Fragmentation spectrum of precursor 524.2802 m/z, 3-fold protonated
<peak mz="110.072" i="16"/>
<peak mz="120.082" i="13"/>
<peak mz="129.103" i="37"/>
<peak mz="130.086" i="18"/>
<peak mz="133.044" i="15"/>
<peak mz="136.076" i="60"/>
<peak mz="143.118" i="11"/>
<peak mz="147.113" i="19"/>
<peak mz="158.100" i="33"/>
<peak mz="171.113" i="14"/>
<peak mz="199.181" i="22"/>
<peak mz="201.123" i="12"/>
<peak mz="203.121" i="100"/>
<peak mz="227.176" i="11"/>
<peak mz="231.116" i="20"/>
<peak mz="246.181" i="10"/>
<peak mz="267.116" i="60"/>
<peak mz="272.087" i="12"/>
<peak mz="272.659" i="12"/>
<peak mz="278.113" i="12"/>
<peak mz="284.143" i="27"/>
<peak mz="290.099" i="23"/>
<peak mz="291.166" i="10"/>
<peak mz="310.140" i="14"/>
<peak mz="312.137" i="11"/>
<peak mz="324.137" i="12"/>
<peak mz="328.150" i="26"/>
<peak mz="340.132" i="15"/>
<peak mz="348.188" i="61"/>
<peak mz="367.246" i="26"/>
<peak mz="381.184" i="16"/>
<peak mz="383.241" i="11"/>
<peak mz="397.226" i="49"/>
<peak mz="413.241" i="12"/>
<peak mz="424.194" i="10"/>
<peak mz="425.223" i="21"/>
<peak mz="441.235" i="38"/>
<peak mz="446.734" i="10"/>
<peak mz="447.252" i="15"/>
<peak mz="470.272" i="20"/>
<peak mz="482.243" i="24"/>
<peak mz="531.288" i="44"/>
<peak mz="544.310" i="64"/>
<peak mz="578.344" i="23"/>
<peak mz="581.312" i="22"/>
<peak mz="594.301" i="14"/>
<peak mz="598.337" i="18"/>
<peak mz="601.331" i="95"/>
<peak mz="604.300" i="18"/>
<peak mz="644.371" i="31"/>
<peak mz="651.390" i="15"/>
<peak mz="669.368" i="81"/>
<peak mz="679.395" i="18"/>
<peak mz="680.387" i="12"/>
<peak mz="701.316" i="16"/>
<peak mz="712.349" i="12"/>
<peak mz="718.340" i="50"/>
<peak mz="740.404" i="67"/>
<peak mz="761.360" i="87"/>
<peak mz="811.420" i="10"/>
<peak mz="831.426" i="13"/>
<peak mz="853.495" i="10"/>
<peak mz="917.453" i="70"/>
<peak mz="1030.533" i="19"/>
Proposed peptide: PTEIYNLAAQSHVK (99%)
Chemical formula: C70H111N19O22 | Error: +2.3 ppm | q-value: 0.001 | Neutral mass: 1569.819 Da | Order not fixed by the main ion series: P1-E3
Peaks accounted for: imm. H at 110.072, y1-H2O at 129.103, y1-NH3 at 130.086, imm. Y at 136.076, y1 at 147.113, a2 at 171.113, y2 at 246.181, b3-H2O at 310.140, b3 at 328.150, y3 at 383.241, a4 at 413.241, AQSH internal at 424.194, b4 at 441.235, y4 at 470.272, y5 at 598.337, b5 at 604.300, y6 at 669.368, b6-NH3 at 701.316, b6 at 718.340, y7 at 740.404, b7 at 831.426, y8 at 853.495

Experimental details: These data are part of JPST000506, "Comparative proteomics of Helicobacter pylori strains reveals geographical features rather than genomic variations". Conditions of this sample: organism: Helicobacter pylori. Proteins were subjected to digestion with trypsin.